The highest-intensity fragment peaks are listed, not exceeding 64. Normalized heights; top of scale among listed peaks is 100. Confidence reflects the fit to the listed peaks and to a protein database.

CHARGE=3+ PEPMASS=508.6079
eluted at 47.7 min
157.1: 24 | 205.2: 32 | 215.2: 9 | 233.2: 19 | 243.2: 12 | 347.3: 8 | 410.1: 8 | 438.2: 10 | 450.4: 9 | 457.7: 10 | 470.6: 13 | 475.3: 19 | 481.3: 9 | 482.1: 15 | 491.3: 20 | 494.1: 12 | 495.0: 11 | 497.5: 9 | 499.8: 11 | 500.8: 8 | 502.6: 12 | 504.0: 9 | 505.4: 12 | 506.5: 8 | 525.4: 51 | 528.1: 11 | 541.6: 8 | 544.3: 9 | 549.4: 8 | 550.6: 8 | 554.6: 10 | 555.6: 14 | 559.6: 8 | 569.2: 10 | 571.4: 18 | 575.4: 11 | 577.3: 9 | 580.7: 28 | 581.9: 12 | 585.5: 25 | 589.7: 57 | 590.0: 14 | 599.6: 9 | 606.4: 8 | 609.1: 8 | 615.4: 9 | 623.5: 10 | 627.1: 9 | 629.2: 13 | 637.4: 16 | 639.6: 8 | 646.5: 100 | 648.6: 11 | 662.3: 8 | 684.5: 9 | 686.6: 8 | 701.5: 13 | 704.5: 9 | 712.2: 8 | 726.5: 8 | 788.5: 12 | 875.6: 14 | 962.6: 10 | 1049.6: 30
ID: TMLESSSSLIKTAR
Confidence: 0.99
PTMs: none; Share of listed intensity explained: 42%; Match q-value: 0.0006; Protein match: Talin-2 (TLN2, A0ABM5EYZ9); Protein positions: 1607-1620; Precursor neutral mass: 1522.802 Da; Residues whose order the peaks leave open: E4-S5, T12-R14
Explained peaks: 347.3 (y3 +TAR), 475.3 (y4 +K), 701.5 (y6 +LI), 788.5 (y7 +S), 875.6 (y8 +S), 438.2 (y8²⁺), 962.6 (y9 +S), 482.1 (y9²⁺), 590.0 (y11²⁺ +ES), 646.5 (y12²⁺ +L), 712.2 (y13²⁺ +M), 233.2 (b2 +TM), 157.1 (y1-H2O), 571.4 (y5-NH3), 205.2 (a2), 525.4 (y10²⁺ or b10²⁺), 1049.6 (y10 or b10)

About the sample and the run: Material from Pogona vitticeps was analysed. Digested with trypsin. What were the spectra measured on? Orbitrap Fusion Lumos. Low-resolution MS/MS; allow 0.5 m/z on fragment masses.